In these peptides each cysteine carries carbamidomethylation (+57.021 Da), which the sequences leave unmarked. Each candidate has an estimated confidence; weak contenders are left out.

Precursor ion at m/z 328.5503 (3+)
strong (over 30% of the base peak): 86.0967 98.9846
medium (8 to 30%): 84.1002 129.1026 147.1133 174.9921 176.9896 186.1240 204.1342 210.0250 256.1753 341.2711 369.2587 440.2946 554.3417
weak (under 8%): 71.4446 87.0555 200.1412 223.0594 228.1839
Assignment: RVLANLLGK
Confidence in the match: high, 99%
Cleavages seen: 6 of 8
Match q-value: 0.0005
Protein: Phosphoenolpyruvate-protein phosphotransferase (ptsI, A0A0H2ZMY1)
Peak identities:
86.0967 → L/I immonium
204.1342 → y2+
369.2587 → b3+
129.1026 → y1-H2O+
440.2946 → b4+
256.1753 → b2+
554.3417 → b5+
341.2711 → a3+
147.1133 → y1+
186.1240 → y2-H2O+
228.1839 → a2+
87.0555 → N immonium

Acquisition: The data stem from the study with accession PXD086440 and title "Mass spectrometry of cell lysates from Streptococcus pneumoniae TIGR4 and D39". The study covers Streptococcus pneumoniae TIGR4 and Streptococcus pneumoniae D39. Sample details: strain: TIGR4; genotype: wild type; material: cell lysate; extract: size-exclusion fractions 4-5, >10 kDa, SDS-PAGE band. Protease used: trypsin. Instrument of acquisition: Q Exactive HF.